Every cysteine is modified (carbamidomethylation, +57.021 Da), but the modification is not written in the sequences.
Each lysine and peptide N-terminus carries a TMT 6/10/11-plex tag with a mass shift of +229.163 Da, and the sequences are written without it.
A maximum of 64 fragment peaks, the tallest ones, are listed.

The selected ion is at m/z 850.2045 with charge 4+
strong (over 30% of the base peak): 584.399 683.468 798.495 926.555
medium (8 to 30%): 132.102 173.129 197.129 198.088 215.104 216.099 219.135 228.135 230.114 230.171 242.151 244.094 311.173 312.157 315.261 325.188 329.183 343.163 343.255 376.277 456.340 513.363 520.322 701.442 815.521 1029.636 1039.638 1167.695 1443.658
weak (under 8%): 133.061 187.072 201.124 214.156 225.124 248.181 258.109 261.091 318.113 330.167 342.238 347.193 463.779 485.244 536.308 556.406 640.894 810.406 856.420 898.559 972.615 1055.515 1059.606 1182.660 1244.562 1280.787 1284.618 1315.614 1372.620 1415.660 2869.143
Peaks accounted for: 132.102 is y1, 219.135 is y2, 347.193 is y3, 343.255 is b1, 456.340 is b2, 513.363 is b3, 584.399 is b4, 683.468 is b5, 798.495 is b6, 926.555 is b7, 1039.638 is b8, 1167.695 is b9, 1280.787 is b10, 1182.660 is b19 2+, 201.124 is y2-H2O, 329.183 is y3-H2O, 330.167 is y3-NH3, 315.261 is a1, 556.406 is a4, 898.559 is a7, 187.072 is internal EG, 198.088 is internal QS-H2O, 214.156 is internal QI-CO, 215.104 is internal VD, 216.099 is internal QS, 228.135 is internal VQ, 230.114 is internal TQ, 242.151 is internal QI, 244.094 is internal DQ, 258.109 is internal EGA, 261.091 is internal EM, 318.113 is internal MEG, 343.163 is internal VDQ, 230.171 is cleaved tag
Assignment: IIGAVDQIQLTQAQLEERQAEMEGAVQSI, 99%
Modified residues: only the fixed ones | Calculated monoisotopic mass: 3396.7762 Da | Mass error: +3.7 ppm | Neutral mass: 3396.789 Da

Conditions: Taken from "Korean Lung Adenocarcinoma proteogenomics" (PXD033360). The material is from Homo sapiens. Conditions of this sample: material: lung tissue; clinical group: never-smoker lung adenocarcinoma without EGFR or ALK alteration; extract: tryptic peptides, high-pH reversed-phase fraction, global proteome; fraction: 13. Cleavage enzyme: trypsin. Instrument = Q Exactive; fragmentation = HCD.